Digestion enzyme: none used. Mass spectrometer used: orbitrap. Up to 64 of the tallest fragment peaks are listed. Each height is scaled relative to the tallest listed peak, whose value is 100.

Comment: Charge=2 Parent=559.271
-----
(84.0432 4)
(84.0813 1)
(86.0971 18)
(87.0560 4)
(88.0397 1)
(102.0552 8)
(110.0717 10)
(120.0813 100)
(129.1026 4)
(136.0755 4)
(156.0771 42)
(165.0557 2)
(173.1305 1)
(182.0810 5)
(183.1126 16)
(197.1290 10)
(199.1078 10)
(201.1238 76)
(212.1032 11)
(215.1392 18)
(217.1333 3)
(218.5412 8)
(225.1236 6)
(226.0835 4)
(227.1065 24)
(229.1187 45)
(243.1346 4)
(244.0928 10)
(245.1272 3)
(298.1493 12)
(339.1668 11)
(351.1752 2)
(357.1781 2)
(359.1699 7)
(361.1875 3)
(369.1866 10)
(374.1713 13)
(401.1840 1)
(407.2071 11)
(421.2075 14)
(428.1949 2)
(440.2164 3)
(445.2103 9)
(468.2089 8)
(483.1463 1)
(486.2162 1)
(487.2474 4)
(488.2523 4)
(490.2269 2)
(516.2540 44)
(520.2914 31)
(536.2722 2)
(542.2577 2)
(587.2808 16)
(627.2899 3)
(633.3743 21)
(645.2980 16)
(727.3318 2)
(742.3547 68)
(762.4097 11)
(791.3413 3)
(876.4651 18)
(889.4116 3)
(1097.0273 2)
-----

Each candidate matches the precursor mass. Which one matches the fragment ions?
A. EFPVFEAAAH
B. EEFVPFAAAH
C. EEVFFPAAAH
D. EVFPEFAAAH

Choose D, EVFPEFAAAH.

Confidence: 99%
Identified fragments: y1 = 156.0771, y3 = 298.1493, y4 = 369.1866, y5 = 516.2540, y6 = 645.2980, y7 = 742.3547, y8 = 889.4116, y8^2 = 445.2103, b2 = 229.1187, y4-18 = 351.1752, y6-18 = 627.2899, a1 = 102.0552, a2 = 201.1238, int(FP-28) = 217.1333, int(FP) = 245.1272, int(FAAA) = 361.1875, int(FPE) = 374.1713, int(PEFAAA) = 587.2808, E-18 immonium = 84.0432, H immonium = 110.0717, F immonium = 120.0813
Probably mixed in: ELNEIITRM [z=2] - b2 = 243.1346, b3 = 357.1781, y3 = 407.2071, b4 = 486.2162, y4 = 520.2914, y5 = 633.3743, y6 = 762.4097